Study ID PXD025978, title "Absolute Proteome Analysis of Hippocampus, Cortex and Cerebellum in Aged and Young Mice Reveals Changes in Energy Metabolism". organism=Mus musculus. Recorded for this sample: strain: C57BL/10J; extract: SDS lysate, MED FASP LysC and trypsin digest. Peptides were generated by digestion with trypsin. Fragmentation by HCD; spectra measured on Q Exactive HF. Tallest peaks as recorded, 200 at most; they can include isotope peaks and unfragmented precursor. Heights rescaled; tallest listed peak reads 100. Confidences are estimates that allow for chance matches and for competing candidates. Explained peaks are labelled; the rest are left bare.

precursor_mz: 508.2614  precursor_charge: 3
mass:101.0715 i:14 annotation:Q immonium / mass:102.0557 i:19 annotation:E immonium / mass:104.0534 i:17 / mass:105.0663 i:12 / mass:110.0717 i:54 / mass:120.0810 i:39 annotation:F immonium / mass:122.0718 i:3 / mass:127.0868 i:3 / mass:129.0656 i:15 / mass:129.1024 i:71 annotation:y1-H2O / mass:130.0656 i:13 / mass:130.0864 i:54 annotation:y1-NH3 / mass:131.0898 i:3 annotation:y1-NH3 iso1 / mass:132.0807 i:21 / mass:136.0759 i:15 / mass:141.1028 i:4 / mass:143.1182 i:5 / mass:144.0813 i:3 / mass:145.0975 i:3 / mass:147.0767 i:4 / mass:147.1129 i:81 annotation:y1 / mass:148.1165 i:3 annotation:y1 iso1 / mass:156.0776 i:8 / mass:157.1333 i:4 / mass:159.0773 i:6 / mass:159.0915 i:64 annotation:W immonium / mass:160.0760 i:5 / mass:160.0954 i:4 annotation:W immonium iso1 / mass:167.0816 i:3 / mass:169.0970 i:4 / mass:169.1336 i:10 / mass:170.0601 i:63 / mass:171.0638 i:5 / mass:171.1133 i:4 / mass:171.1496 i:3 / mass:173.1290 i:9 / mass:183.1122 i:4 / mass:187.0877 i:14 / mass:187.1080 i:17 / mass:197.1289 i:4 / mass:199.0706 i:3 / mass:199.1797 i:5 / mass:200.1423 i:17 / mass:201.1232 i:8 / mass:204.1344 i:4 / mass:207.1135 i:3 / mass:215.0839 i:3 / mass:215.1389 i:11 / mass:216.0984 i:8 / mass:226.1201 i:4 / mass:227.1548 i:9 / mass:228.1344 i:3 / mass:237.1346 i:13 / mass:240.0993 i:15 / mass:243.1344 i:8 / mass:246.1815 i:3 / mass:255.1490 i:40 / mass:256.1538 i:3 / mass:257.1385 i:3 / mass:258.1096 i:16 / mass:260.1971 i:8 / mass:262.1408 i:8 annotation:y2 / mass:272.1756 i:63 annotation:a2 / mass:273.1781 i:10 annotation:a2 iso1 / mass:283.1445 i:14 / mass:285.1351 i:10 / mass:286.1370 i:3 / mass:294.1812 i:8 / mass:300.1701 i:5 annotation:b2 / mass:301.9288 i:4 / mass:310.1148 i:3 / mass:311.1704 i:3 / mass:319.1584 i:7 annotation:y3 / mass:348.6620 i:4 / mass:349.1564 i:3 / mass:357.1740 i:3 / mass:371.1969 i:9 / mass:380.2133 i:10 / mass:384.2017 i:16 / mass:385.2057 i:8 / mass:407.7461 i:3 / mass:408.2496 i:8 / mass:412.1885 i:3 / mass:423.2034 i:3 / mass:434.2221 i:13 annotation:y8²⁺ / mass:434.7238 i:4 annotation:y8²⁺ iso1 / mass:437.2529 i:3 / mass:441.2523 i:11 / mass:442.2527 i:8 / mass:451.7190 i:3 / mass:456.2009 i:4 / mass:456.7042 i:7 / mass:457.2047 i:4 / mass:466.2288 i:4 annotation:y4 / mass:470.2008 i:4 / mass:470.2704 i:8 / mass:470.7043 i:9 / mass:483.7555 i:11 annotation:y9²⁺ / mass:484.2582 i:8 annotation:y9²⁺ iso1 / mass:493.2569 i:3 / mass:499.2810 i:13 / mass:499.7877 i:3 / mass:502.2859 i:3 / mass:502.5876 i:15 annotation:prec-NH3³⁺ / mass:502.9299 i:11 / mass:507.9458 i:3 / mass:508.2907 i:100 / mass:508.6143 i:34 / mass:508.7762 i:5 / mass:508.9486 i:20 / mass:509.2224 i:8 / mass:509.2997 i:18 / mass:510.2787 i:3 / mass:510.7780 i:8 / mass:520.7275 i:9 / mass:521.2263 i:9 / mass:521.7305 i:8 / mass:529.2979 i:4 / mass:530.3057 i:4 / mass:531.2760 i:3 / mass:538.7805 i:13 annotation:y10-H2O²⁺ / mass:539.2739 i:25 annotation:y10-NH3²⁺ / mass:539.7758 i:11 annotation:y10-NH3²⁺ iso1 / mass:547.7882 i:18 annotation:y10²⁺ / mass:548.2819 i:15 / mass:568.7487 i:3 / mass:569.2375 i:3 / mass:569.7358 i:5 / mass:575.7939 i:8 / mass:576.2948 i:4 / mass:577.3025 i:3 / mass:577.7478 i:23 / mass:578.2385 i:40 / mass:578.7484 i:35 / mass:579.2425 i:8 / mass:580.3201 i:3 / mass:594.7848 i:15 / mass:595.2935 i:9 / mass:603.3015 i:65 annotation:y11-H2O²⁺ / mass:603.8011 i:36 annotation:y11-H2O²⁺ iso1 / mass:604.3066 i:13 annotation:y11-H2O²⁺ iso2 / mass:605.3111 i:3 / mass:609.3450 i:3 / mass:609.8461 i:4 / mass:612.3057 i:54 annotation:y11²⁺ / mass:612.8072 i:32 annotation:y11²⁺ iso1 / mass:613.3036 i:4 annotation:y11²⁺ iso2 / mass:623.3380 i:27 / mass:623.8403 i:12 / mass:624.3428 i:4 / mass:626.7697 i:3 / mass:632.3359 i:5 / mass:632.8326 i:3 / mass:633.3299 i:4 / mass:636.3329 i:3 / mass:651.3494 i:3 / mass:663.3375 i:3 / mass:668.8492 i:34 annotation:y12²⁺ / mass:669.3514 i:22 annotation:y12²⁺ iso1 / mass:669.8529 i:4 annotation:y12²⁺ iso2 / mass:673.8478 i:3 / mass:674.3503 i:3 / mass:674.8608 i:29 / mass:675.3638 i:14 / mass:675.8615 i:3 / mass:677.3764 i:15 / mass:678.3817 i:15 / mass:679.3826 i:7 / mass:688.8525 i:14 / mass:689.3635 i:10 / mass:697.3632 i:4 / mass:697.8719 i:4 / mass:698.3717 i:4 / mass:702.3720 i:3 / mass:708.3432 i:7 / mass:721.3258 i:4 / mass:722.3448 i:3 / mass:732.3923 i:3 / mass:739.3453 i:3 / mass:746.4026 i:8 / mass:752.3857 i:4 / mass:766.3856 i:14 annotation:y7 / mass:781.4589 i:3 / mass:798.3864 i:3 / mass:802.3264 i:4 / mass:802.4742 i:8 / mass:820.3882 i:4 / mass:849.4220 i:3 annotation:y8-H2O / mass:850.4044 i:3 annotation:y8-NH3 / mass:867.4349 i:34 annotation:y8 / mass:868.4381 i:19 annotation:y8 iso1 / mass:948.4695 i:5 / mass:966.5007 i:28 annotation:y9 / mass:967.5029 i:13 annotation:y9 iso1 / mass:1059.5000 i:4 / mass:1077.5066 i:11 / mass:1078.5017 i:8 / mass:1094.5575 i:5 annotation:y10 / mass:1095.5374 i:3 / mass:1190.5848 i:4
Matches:
1) WIEQVTGRSFGDK (prob. 99%)
Modifications: none
Molecular formula: C68H103N19O21
Monoisotopic mass: 1521.7576 Da
Error: +3.1 ppm
Source protein: LIM and calponin homology domains-containing protein 1 (Limch1, Q3UH68)
Taxon: Mus musculus
Observed mass: 1521.762 Da
Stretches of unproven order: G7-S9